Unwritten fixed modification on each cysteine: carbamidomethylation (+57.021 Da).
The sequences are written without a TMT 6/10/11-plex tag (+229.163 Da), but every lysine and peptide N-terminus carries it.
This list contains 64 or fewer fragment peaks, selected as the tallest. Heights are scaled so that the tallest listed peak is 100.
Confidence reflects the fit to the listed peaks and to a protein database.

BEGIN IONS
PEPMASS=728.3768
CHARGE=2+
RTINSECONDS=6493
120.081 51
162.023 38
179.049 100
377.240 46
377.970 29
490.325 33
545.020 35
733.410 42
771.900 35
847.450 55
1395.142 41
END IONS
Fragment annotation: 179.049 y_1 +C; 377.240 b_1 +F; 490.325 b_2 +I; 733.410 b_4 +QD; 847.450 b_5 +N; 120.081 immonium F
Likeliest peptide: FIQDNIFGIC (confident, 99%)
Elemental formula: C64[13C]4H103N14[15N]O18S
Calculated monoisotopic mass: 1454.7431 Da
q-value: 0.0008
Protein: Protein disulfide-isomerase (pdia3, A0A8M1NXI0)
Taxon: Danio rerio
Peptide ends: one end was not made by the enzyme
Stretches of unproven order: Q3-D4, I6-I9

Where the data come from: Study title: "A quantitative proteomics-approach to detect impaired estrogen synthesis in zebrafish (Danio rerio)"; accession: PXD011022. Species sampled: Danio rerio. Experimental condition: material: liver; time: 21 days exposure. Digestion was done with trypsin. For these measurements the instrument was Q Exactive.